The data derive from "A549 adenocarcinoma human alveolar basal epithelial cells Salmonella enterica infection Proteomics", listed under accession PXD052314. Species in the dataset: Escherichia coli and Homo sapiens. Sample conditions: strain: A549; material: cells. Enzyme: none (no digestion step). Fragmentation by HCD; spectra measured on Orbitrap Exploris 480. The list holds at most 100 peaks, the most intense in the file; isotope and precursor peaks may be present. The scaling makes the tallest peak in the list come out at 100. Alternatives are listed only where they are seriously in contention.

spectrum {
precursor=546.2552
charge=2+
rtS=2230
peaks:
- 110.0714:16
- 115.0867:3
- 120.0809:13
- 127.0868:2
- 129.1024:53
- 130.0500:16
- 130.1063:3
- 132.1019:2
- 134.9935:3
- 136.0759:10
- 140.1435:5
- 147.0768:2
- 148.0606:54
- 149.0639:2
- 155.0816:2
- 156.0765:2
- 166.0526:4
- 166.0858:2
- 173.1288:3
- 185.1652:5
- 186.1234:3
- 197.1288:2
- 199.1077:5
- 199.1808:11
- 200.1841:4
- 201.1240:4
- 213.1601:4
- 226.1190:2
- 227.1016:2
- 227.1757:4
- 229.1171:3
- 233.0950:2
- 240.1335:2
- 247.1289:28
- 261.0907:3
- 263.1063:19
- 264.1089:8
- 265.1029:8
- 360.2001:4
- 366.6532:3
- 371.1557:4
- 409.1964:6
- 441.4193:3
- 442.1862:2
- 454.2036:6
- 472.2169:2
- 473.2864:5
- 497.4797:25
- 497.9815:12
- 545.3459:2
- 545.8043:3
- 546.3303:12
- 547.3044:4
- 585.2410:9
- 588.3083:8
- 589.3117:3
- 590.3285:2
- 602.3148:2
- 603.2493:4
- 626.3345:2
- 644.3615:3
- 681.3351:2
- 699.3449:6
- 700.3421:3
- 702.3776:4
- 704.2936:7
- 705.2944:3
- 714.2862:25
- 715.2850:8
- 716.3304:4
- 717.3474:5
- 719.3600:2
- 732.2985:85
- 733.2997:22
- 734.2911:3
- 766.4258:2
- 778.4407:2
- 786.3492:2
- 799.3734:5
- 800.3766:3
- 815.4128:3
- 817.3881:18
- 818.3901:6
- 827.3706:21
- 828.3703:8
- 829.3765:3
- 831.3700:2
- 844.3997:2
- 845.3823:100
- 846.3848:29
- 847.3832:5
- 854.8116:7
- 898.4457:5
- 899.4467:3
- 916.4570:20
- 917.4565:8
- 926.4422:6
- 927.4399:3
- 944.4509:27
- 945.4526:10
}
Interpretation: EGERMEIVE, probability 0.99
Modified residues: none
Formula: C44H74N12O18S
Calculated monoisotopic mass: 1090.4965 Da
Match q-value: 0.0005
Protein: CTP synthase 1 (CTPS1, P17812)
Residues: 505-513
Taxon: Homo sapiens
Stretches of unproven order: E1-R4, M5-E6
Assigned peaks: 148.0606 is y1, 247.1289 is y2, 472.2169 is b4, 732.2985 is b6, 366.6532 is b6(2+), 845.3823 is b7, 944.4509 is b8, 130.0500 is y1-H2O, 229.1171 is y2-H2O, 454.2036 is b4-H2O, 585.2410 is b5-H2O, 714.2862 is b6-H2O, 827.3706 is b7-H2O, 926.4422 is b8-H2O, 817.3881 is a7, 916.4570 is a8, 185.1652 is internal IV-CO, 213.1601 is internal IV, 233.0950 is internal ME-CO, 261.0907 is internal ME, 149.0639 is y1 M+1, 715.2850 is b6-H2O M+1, 733.2997 is b6 M+1, 818.3901 is a7 M+1, 828.3703 is b7-H2O M+1, 829.3765 is b7-H2O M+2, 846.3848 is b7 M+1, 847.3832 is b7 M+2, 917.4565 is a8 M+1, 927.4399 is b8-H2O M+1, 945.4526 is b8 M+1